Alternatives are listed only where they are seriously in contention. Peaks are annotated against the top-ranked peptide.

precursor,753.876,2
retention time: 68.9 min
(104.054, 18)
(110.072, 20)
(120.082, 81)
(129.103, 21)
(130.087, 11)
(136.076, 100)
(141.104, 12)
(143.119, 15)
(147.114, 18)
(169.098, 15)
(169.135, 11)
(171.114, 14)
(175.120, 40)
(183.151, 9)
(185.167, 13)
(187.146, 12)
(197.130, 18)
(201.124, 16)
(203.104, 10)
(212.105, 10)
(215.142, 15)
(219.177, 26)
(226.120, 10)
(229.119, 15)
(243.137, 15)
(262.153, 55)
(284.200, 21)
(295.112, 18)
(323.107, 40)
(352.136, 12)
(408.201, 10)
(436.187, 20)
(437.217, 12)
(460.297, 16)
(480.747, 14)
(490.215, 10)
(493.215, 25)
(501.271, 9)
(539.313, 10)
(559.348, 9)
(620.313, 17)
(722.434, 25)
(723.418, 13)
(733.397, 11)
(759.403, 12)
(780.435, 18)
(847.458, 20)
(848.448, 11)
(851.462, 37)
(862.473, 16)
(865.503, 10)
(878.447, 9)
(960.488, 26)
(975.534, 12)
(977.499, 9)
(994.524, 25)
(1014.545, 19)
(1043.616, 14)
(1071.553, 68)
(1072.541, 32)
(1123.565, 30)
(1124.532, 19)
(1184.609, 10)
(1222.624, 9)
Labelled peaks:
175.120,y_1 +R
460.297,y_4 +TAI
559.348,y_5 +V
722.434,y_6 +Y
851.462,y_7 +E
1014.545,y_8 +Y
1071.553,y_9 +G
1184.609,y_10 +L
323.107,b_2 +(+27.99)-MY
436.187,b_3 +L
493.215,b_4 +G
295.112,a_2
408.201,a_3
104.054,M immonium
136.076,Y immonium
Peptide: (+27.99)-MYLGYEYVTAIR - 0.85
Modified residues: formylation on the N-terminus | Elemental formula: C70H103N15O20S | Explained intensity: 35% | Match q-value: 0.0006 | Protein: Serotransferrin (TF, P02787) | Species: Homo sapiens

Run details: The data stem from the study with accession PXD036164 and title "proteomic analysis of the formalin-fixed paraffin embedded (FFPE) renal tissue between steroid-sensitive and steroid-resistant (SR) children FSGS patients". Taxon: Homo sapiens. Sample conditions: material: kidney biopsy, formalin-fixed paraffin-embedded; clinical group: focal segmental glomerulosclerosis (children). Proteins were proteolysed with trypsin. Fragmentation by HCD; spectra measured on Q Exactive HF.